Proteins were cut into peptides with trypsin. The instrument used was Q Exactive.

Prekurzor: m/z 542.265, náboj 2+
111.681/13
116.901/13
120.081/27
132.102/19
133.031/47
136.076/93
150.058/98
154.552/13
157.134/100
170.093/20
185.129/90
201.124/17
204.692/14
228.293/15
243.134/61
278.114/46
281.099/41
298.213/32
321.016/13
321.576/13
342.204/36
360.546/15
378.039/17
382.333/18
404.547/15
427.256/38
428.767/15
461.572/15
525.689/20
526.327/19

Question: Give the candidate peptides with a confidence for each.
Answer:
1) ALLEVYNMM (99%)

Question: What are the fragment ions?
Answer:
a(2): 157.134
y(1): 150.058
immonium Y: 136.076
b(2): 185.129
internal LE: 243.134
internal YN: 278.114
y(2): 281.099
b(4): 427.256
internal LEV: 342.204
b(3): 298.213
b(5): 526.327